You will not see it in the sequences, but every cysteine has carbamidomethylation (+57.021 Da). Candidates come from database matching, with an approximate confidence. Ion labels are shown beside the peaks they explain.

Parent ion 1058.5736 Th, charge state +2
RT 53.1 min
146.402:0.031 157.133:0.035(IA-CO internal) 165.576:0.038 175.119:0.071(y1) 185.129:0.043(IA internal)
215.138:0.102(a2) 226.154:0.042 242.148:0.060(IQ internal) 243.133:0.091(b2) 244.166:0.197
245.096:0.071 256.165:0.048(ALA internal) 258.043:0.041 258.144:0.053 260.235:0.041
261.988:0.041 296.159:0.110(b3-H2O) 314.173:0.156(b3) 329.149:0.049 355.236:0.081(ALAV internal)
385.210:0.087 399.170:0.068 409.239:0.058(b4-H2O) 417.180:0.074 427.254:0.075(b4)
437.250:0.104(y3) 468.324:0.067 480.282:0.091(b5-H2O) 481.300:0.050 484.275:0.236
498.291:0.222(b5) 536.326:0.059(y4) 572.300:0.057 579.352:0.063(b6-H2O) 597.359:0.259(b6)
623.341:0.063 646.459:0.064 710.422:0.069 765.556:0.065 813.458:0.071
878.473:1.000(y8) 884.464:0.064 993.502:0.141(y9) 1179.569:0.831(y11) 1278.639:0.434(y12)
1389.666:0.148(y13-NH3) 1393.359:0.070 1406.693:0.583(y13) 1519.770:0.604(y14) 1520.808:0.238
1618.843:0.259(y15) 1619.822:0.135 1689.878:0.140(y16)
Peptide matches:
- EIALAVIQVGEDPASSVYVR: confident, 99%
Elemental formula: C94H154N24O31
Precursor error: +5.4 ppm
Cleavages seen: 13 of 19
Protein: Bifunctional protein FolD (folD, B0MJ49)
Position in protein: 31-50
Protein's organism: Anaerostipes caccae
Neutral mass: 2115.133 Da
Order not shown by the fragments: E1-I2, G10-E11, P13-S16, Y18-V19

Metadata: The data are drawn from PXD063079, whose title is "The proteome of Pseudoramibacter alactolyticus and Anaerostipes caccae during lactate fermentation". Species listed for the study: Anaerostipes caccae and Pseudoramibacter alactolyticus. Proteolysis: trypsin. Mass spectrometer Q Exactive, fragmentation HCD.